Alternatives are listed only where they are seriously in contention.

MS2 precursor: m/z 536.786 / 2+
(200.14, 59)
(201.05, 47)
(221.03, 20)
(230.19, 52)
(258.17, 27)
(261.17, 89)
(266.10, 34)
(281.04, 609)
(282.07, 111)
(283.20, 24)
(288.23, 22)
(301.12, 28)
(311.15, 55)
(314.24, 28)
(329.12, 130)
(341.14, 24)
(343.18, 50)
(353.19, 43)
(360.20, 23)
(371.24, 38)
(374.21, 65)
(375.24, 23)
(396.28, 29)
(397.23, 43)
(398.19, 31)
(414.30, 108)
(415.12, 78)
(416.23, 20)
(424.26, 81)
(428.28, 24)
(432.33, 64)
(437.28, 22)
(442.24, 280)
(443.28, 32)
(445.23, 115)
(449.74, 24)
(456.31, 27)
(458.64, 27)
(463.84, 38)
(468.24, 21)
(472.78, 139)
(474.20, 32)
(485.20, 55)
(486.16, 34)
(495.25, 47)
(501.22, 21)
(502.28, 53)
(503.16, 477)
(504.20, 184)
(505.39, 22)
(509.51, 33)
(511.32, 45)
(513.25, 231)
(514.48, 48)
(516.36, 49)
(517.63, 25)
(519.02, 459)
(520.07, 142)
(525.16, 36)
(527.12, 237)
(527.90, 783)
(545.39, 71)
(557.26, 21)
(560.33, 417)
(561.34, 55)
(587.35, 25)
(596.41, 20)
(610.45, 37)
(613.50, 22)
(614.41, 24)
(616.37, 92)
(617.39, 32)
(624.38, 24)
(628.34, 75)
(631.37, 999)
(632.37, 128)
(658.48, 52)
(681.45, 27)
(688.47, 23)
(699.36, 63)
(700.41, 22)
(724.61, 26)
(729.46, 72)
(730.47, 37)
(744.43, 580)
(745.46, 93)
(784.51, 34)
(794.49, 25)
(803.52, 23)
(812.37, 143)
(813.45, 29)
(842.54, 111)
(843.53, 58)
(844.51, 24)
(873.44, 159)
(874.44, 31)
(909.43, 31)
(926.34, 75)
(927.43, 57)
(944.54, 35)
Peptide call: AGAELADAINK
Estimated confidence: 98%
Other contenders: none in contention
PTMs: none; Formula: C45H77N13O17; Intensity explained: 58%; Observed mass: 1071.557 Da; Residues the ladder does not order: A1-G2, N10-K11
Peak identities: y2+ = 261.17; y3+ = 374.21; y4+ = 445.23; y5+ = 560.33; y5++ = 281.04; y6+ = 631.37; y7+ = 744.43; y8+ = 873.44; y9+ = 944.54; y9++ = 472.78; b3+ = 200.14; b4+ = 329.12; b5+ = 442.24; b6+ = 513.25; b7+ = 628.34; b8+ = 699.36; b9+ = 812.37; b4-H2O+ = 311.15; b5-H2O+ = 424.26; b6-H2O+ = 495.25; b9-H2O+ = 794.49; b10-NH3+ = 909.43; a4+ = 301.12; precursor-H2O++ = 527.90; y3+ isotope = 375.24; b5+ isotope = 443.28; y5+ isotope = 561.34; y6+ isotope = 632.37; b8+ isotope = 700.41; y7+ isotope = 745.46; b9+ isotope = 813.45; y8+ isotope = 874.44

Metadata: Proteins were subjected to digestion with trypsin. MS/MS on LTQ Orbitrap Velos, fragmentation by CID. Fragment masses are of low resolution, good to about 0.5 m/z.